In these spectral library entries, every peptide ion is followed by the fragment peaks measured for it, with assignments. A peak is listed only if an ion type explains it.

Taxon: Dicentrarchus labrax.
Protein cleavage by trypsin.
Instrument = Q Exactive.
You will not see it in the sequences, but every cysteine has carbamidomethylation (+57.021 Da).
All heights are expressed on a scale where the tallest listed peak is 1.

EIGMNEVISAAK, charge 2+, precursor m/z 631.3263
1) [87.056, 0.03] imm. N
2) [102.055, 0.07] a1
3) [104.053, 0.09] imm. M
4) [129.102, 0.11] y1-H2O
5) [130.086, 0.06] y1-NH3
6) [147.113, 0.14] y1
7) [159.076, 0.03] int. SA
8) [161.074, 0.11] int. GM-CO
9) [189.069, 0.05] int. GM
10) [200.139, 0.03] y2-H2O
11) [201.123, 0.02] y2-NH3
12) [215.139, 1.00] a2
13) [216.098, 0.03] int. NE-CO
14) [218.150, 0.15] y2
15) [225.123, 0.21] b2-H2O
16) [226.082, 0.06] int. NE-H2O
17) [243.134, 0.09] b2
18) [244.092, 0.14] int. NE
19) [246.090, 0.03] int. MN
20) [272.160, 0.03] a3
21) [282.144, 0.11] b3-H2O
22) [289.186, 0.10] y3
23) [300.155, 0.11] b3
24) [303.112, 0.05] int. GMN
25) [343.161, 0.12] int. NEV
26) [343.195, 0.03] int. ISAA
27) [375.132, 0.03] int. MNE
28) [376.218, 0.44] y4
29) [413.185, 0.03] b4-H2O
30) [432.154, 0.05] int. GMNE
31) [489.302, 0.34] y5
32) [527.227, 0.03] b5-H2O
33) [588.371, 0.25] y6
34) [656.269, 0.13] b6-H2O
35) [699.402, 0.05] y7-H2O
36) [717.413, 0.19] y7
37) [814.429, 0.06] y8-NH3
38) [831.456, 0.36] y8
39) [962.495, 0.04] y9
40) [1019.517, 0.32] y10
ID confidence: near certain

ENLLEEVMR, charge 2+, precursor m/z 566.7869
1) [84.045, 0.15] imm. E-H2O
2) [86.097, 1.00] imm. L/I
3) [87.056, 0.03] imm. N
4) [102.055, 0.11] a1
5) [104.053, 0.04] imm. M
6) [158.092, 0.02] y1-NH3
7) [175.119, 0.19] y1
8) [199.181, 0.06] int. LL-CO
9) [201.123, 0.19] int. EV-CO
10) [215.139, 0.02] int. LE-CO
11) [216.098, 0.04] a2
12) [226.082, 0.24] b2-H2O
13) [227.066, 0.03] b2-NH3
14) [227.176, 0.03] int. LL
15) [229.118, 0.09] int. EV
16) [243.134, 0.05] int. LE
17) [244.093, 0.36] b2
18) [259.093, 0.04] int. EE
19) [289.133, 0.07] y2-NH3
20) [306.159, 0.09] y2
21) [339.166, 0.19] b3-H2O
22) [340.150, 0.04] b3-NH3
23) [357.177, 0.09] b3
24) [358.161, 0.02] int. EEV
25) [372.176, 0.03] int. LEE
26) [405.228, 0.15] y3
27) [452.250, 0.03] b4-H2O
28) [516.260, 0.03] y4-H2O
29) [534.270, 0.30] y4
30) [645.301, 0.09] y5-H2O
31) [663.313, 0.68] y5
32) [776.397, 0.42] y6
33) [889.481, 0.12] y7
ID confidence: near certain

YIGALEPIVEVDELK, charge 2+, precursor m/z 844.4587
1) [129.103, 0.18] y1-H2O
2) [130.086, 0.08] y1-NH3
3) [136.076, 0.76] imm. Y
4) [147.113, 0.14] y1
5) [171.113, 0.16] int. IG
6) [183.150, 0.17] int. PI-CO
7) [185.129, 0.06] int. AL
8) [211.144, 0.09] int. PI
9) [215.139, 0.07] int. LE-CO
10) [242.150, 0.32] int. IGA
11) [243.134, 0.17] int. LE
12) [249.160, 0.80] a2
13) [260.197, 0.08] y2
14) [277.154, 0.25] b2
15) [310.213, 0.09] int. PIV
16) [314.172, 0.05] int. ALE
17) [334.176, 0.34] b3
18) [371.192, 0.10] int. GALE
19) [377.218, 0.12] a4
20) [405.213, 0.20] b4
21) [439.256, 0.15] int. EPIV
22) [504.267, 0.08] y4
23) [521.292, 0.05] y9++
24) [538.324, 0.11] int. PIVEV
25) [603.335, 0.18] y5
26) [653.352, 0.07] int. PIVEVD
27) [732.379, 0.12] y6
28) [831.447, 0.21] y7
29) [1041.582, 1.00] y9
30) [1152.615, 0.09] y10-H2O
31) [1170.626, 0.25] y10
32) [1283.709, 0.20] y11
33) [1411.769, 0.29] y13
ID confidence: near certain